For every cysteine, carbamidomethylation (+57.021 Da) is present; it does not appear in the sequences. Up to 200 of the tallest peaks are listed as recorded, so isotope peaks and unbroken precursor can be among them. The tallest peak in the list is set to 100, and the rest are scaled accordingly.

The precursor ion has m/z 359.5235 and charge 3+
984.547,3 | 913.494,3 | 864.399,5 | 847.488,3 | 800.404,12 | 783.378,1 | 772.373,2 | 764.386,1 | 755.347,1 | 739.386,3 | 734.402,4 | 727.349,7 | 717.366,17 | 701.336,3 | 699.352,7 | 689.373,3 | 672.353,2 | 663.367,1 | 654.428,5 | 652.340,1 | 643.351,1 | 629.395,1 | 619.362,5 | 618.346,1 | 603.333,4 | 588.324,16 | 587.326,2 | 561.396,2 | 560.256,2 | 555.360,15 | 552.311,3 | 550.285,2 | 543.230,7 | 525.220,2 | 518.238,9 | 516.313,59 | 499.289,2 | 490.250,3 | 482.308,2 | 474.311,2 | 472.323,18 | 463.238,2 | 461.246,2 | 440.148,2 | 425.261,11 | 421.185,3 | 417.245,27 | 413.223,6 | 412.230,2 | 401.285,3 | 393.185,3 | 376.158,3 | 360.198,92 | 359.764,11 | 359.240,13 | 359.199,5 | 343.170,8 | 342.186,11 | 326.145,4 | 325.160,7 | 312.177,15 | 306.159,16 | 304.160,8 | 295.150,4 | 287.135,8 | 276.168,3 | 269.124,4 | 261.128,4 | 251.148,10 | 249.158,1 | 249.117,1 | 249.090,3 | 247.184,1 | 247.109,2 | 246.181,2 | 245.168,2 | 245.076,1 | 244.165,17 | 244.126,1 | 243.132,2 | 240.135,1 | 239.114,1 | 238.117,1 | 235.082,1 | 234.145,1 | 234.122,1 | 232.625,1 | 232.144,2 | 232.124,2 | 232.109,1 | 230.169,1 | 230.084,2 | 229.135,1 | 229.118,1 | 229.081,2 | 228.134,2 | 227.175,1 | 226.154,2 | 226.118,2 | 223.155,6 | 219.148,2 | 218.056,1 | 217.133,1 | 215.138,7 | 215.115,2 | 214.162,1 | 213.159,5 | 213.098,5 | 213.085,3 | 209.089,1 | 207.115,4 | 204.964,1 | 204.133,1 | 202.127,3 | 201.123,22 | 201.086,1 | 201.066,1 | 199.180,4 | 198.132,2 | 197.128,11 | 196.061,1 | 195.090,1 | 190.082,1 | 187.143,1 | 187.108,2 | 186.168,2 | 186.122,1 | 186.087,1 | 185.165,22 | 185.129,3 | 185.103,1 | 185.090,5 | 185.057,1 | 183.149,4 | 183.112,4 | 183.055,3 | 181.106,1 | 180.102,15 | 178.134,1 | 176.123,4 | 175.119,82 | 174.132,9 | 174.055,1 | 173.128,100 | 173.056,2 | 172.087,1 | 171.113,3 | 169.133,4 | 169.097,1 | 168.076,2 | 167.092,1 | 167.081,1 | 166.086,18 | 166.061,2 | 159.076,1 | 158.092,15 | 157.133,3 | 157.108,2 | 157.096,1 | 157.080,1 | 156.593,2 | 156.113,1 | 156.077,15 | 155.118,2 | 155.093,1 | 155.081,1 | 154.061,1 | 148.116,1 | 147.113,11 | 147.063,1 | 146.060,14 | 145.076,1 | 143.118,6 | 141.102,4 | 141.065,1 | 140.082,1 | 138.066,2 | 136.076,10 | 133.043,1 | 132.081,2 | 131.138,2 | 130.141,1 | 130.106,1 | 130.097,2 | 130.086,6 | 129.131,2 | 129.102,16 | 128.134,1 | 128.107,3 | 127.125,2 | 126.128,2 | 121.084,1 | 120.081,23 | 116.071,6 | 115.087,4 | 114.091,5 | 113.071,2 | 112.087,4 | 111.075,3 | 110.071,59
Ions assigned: 110.071 (immonium H), 111.075 (immonium H+i), 112.087 (immonium R-NH3), 136.076 (immonium Y), 156.593 (y2(2+)), 157.096 (y2(2+)+i), 157.108 (y1-H2O), 158.092 (y1-NH3), 175.119 (y1), 176.123 (y1+i), 185.165 (a2), 186.168 (a2+i), 213.159 (b2), 214.162 (b2+i), 295.150 (y2-NH3), 312.177 (y2), 342.186 (b3-H2O), 425.261 (y3), 440.148 (M[Oxidation]EY internal), 588.324 (y4), 699.352 (y5-H2O), 717.366 (y5), 800.404 (y6-CH4SO), 864.399 (y6)
Peptide: VLM[Oxidation]EYIHR (prob. 99%)
Formula: C48H77N13O13S | Mass error: +0.2 ppm | Intensity explained: 26% | Backbone bonds with an ion: 6 of 7 | Observed mass: 1075.549 Da | Order taken from the database: V1-L2

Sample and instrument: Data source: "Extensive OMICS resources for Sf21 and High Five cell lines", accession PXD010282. Organisms in this study: Spodoptera frugiperda and Trichoplusia ni. The sample: strain: Sf21; material: cells; extract: tryptic peptides, high pH reversed-phase prefractionated; method: MaxQuant Andromeda peak list, HCD FTMS. Cleavage enzyme: trypsin. Multiply charged fragments may be listed at their singly charged m/z, since the data were charge-deconvoluted.